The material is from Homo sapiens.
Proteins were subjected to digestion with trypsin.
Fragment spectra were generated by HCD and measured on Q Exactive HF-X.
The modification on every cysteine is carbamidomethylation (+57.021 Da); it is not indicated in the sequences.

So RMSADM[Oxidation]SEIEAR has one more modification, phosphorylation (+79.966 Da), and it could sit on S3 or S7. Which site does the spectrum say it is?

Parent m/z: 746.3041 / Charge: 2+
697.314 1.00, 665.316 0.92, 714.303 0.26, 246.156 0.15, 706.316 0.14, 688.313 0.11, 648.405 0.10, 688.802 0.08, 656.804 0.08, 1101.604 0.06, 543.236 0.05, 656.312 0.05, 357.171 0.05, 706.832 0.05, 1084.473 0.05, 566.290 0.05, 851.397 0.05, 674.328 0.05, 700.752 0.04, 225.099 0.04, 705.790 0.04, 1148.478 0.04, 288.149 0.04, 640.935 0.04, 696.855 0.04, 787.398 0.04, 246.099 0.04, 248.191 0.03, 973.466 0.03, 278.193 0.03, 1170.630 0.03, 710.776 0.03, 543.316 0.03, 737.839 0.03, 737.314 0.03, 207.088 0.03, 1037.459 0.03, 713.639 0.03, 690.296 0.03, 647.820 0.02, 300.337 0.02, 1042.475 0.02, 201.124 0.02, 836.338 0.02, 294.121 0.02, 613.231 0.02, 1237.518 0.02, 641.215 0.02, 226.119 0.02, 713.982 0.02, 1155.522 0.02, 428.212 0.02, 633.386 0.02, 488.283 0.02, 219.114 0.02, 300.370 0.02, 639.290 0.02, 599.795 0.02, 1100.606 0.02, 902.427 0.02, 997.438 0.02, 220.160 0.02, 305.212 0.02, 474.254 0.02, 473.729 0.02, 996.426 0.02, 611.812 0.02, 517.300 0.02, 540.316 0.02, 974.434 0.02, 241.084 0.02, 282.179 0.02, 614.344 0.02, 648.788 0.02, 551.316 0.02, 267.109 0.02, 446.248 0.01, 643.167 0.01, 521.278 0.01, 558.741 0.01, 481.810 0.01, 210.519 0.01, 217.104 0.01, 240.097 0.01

Result: site S3, RMS[Phospho]ADM[Oxidation]SEIEAR. Ion evidence (b5 at 641.215, y7 at 851.397 and y9 at 1037.459) fits S3, not S7.

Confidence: 99%
Marked peaks:
| m/z | ion |
|---|---|
| 246.156 | y2 |
| 488.283 | y4 |
| 851.397 | y7 |
| 1037.459 | y9 |
| 288.149 | b2 |
| 641.215 | b5 |
| 787.398 | y7-CH4SO |
| 902.427 | y8-CH4SO |
| 973.466 | y9-CH4SO |
| 1237.518 | y11-H3PO4 |
| 357.171 | b3-H3PO4 |
| 428.212 | b4-H3PO4 |
| 543.236 | b5-H3PO4 |
| 1148.478 | b10-H3PO4 |
| 697.314 | precursor-H3PO4^2 |
| 714.303 | precursor-CH4SO^2 |